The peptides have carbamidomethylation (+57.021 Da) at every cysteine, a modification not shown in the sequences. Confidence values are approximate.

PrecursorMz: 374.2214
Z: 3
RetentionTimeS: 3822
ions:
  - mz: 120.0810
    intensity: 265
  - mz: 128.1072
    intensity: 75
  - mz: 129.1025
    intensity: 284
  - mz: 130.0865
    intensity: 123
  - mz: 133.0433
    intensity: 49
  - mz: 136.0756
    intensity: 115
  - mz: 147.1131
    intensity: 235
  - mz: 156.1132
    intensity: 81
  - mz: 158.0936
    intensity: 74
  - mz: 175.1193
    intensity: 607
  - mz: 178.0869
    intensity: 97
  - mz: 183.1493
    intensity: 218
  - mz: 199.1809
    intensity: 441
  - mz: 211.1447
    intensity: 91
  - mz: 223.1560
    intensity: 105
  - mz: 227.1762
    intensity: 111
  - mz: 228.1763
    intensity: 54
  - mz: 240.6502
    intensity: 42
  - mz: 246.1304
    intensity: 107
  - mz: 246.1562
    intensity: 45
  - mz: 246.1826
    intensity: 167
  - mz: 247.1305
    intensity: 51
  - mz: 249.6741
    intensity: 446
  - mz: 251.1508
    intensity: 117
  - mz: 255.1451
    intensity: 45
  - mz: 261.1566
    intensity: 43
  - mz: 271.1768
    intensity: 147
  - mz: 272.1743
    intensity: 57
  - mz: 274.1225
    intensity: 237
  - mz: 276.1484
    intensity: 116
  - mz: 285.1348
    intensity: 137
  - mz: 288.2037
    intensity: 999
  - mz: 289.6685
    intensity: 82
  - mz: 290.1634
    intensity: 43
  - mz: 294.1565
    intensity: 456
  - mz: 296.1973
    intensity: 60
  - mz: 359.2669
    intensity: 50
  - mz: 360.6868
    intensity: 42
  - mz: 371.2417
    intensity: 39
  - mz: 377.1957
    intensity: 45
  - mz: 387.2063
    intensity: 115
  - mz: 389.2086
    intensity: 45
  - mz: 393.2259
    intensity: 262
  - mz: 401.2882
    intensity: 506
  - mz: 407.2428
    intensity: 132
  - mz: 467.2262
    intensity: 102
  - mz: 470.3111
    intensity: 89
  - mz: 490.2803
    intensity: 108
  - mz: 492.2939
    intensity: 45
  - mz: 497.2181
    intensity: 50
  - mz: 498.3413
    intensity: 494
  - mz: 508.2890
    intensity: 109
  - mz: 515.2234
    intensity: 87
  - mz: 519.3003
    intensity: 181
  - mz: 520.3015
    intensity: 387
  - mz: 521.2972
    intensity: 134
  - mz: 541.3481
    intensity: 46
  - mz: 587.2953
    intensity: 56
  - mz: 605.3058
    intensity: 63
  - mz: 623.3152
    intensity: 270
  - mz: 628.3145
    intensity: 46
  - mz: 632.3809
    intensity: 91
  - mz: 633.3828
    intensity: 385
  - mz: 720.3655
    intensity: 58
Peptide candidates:
1. GVHITDPILR 0.99
PTMs: none
Calculated mass: 1119.6400 Da
Bonds covered: 7 of 9
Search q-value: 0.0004
From protein: Ras modification protein ERF4 (101742638, A0A8R2AMA7)
Protein positions: 123-132
Taxon: Bombyx mori
Neutral mass: 1119.642 Da
Residues whose order the peaks leave open: G1-H3
Matched peaks: 288.20 y2, 175.12 y1, 401.29 y3, 498.34 y4, 294.16 b3, 249.67 y4²⁺, 199.18 internal IL-CO, 129.10 a2, 623.32 b6, 183.15 internal PI-CO, 271.18 y2-NH3, 407.24 b4, 251.15 internal HI, 276.15 b3-H2O, 227.18 internal IL, 508.29 b5, 490.28 b5-H2O, 223.16 internal HI-CO, 467.23 internal HITD, 211.14 internal PI, 158.09 y1-NH3, 605.31 b6-H2O, 720.37 b7, 360.69 b7²⁺

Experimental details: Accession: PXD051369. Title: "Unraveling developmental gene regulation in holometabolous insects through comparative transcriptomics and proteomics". The biological source of the sample is Bombyx mori. Recorded for this sample: material: whole animal; time: pupa, day 3 post-pupation; stage: pupa. Peptides were generated by digestion with trypsin. Setup: Orbitrap Exploris 480, HCD.